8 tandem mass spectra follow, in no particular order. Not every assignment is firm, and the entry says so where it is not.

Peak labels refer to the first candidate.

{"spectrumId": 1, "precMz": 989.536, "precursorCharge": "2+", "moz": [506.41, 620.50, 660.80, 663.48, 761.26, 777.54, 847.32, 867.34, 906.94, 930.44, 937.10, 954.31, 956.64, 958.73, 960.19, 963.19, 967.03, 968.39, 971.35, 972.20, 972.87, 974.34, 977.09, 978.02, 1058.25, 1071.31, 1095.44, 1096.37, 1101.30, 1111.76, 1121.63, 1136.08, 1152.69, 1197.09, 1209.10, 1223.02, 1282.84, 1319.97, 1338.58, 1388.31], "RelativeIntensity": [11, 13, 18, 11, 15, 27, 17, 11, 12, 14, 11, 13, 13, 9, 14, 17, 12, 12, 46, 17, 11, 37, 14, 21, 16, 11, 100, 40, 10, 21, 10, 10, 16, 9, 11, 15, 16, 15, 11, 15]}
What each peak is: 620.50: y5+, 1111.76: y9+
ID: EDIAVILISQYIANM[Oxidation]IR
Conf.: low, 60%
Other possibilities: other, low, 40%

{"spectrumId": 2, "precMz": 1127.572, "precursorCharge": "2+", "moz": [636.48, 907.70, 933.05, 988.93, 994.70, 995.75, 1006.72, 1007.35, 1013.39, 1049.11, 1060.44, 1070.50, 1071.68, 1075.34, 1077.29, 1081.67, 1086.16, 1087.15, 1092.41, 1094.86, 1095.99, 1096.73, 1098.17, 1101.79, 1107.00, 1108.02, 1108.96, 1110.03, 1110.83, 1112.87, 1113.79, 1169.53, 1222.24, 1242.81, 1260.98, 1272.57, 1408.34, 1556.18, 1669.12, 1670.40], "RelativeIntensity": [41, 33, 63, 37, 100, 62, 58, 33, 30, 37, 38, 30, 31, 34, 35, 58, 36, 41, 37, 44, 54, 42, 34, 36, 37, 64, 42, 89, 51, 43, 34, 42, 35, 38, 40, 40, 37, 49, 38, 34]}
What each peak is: 636.48: y6+, 907.70: y9+, 994.70: y10+, 995.75: y10+ 13C, 1006.72: y19++ or a9+, 1108.02: y11+, 1108.96: y11+ 13C, 1260.98: b11+, 1556.18: y15+, 1669.12: y16+
ID: EIM[Oxidation]PVLM[Oxidation]STLISSLASSSAER
Conf.: high, 90%

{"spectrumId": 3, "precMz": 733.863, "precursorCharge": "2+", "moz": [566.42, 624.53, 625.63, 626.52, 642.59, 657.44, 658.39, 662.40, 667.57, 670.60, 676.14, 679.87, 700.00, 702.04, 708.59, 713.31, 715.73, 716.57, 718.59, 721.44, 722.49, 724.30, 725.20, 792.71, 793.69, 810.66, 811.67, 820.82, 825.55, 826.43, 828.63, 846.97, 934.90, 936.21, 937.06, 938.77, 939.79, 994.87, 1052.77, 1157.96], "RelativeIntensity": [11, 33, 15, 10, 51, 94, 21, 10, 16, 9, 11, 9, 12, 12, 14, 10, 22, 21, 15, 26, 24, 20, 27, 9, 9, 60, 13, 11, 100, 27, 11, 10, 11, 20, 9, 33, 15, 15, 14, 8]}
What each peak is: 624.53: b6-H2O+, 642.59: b6+, 657.44: y6+, 658.39: y6+ 13C, 725.20: precursor-H2O++, 792.71: b8-H2O+, 793.69: b8-NH3+, 810.66: b8+, 811.67: b8+ 13C, 825.55: y8+, 826.43: y8+ 13C, 938.77: y9+, 939.79: y9+ 13C, 994.87: b10+, 1052.77: y10+
ID: TTVINLPAPSYSM[Oxidation]G
Conf.: high, 90%

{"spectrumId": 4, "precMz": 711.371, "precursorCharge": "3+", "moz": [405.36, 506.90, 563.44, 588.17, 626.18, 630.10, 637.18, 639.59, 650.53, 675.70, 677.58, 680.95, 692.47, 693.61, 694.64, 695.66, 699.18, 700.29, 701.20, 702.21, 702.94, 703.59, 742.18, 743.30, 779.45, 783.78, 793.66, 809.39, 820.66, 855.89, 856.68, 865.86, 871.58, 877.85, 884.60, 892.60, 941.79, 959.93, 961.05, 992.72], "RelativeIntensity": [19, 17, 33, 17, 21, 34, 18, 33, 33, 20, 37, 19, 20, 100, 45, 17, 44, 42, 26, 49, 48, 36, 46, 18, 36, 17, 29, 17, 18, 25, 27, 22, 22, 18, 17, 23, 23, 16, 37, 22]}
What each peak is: 405.36: y3+, 506.90: b10++, 563.44: y5+, 650.53: y6+, 677.58: b13++, 742.18: b14++, 779.45: y7+, 855.89: b17-H2O++, 892.60: y8+, 941.79: b9+
ID: LVSSLLEQAALDLESSAEEK
Conf.: high, 90%

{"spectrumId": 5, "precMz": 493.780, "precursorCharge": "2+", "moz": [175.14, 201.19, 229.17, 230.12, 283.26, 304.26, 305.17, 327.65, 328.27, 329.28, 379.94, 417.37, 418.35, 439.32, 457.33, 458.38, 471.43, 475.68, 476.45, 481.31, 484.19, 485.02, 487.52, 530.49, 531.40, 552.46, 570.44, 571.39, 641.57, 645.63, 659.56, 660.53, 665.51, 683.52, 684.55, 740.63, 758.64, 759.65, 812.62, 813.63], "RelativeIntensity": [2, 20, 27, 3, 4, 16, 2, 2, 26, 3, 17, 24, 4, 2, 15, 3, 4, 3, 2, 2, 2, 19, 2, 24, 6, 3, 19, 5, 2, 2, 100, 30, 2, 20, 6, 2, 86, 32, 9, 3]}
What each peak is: 175.14: y1+, 201.19: a2+, 229.17: b2+, 304.26: y2+, 328.27: b3+, 379.94: y6++, 417.37: y3+, 418.35: y3+ 13C, 439.32: b4-H2O+, 457.33: b4+, 458.38: b4+ 13C, 485.02: precursor-H2O++, 530.49: y4+, 531.40: y4+ 13C, 552.46: b5-H2O+, 570.44: b5+, 571.39: b5+ 13C, 641.57: y5-H2O+, 659.56: y5+, 660.53: y5+ 13C, 665.51: b6-H2O+, 683.52: b6+, 684.55: b6+ 13C, 758.64: y6+, 759.65: y6+ 13C, 812.62: b7+, 813.63: b7+ 13C
ID: DLVELLER
Conf.: very high, 99%

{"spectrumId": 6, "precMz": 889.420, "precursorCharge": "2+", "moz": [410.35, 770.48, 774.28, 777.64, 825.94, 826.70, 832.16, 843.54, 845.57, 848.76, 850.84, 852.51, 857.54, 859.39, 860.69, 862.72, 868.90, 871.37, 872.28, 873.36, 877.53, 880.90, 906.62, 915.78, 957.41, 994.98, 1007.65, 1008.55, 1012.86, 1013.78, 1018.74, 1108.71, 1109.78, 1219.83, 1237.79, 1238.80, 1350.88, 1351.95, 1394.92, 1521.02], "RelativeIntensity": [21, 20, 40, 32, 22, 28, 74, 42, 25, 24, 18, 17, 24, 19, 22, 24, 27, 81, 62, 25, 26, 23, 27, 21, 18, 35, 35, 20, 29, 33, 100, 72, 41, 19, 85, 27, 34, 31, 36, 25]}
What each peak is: 410.35: b4-H2O+, 777.64: y7+, 880.90: precursor-H2O++, 906.62: y8+, 1007.65: y9+, 1008.55: y9+ 13C, 1108.71: y10+, 1109.78: y10+ 13C, 1219.83: y11-H2O+, 1237.79: y11+, 1238.80: y11+ 13C, 1350.88: y12+, 1351.95: y12+ 13C, 1521.02: y14+
ID: EQGLLETTEDLSEGEK
Conf.: high, 90%

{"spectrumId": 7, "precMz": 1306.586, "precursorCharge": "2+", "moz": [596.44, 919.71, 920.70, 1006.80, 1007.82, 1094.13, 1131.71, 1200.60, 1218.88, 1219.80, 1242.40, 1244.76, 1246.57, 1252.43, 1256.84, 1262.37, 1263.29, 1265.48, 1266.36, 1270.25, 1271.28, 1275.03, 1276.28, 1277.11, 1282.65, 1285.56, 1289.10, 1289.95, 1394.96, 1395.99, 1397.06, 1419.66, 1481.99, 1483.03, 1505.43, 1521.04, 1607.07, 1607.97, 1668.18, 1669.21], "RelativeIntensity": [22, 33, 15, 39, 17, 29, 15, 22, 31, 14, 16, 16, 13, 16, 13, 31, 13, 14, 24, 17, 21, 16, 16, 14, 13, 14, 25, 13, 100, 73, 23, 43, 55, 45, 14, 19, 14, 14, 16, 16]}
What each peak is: 596.44: y4+, 919.71: y7+, 920.70: y7+ 13C, 1006.80: y8+, 1007.82: y8+ 13C, 1131.71: b8+, 1200.60: b9-H2O+, 1218.88: b9+, 1219.80: b9+ 13C, 1242.40: y19++, 1394.96: y11+, 1395.99: y11+ 13C, 1481.99: y12+, 1483.03: y12+ 13C, 1668.18: y13+, 1669.21: y13+ 13C
ID: EYVDQYM[Oxidation]WSPQYSPLIYEER
Conf.: high, 90%

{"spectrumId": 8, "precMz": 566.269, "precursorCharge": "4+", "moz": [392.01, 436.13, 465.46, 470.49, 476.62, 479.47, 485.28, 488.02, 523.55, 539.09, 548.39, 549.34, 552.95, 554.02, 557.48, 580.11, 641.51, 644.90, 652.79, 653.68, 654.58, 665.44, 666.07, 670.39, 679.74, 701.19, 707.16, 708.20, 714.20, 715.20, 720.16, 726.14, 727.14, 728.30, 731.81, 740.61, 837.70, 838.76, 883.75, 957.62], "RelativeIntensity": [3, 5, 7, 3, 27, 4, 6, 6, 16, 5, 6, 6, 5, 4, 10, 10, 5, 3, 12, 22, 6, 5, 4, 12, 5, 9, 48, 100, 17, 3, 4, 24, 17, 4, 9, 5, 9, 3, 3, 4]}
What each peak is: 523.55: y9++, 552.95: b9++, 580.11: y10++, 641.51: y5+, 653.68: y11++, 707.16: y17+++
ID: SGYDHSYFFIASFVEDHIK
Conf.: very high, 99%

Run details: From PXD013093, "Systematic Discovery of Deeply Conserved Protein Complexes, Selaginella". Organism: Selaginella moellendorffii. The proteins underwent trypsin digestion. The peptides were measured on Orbitrap Fusion Lumos. Fragment m/z values are accurate only to about 0.5.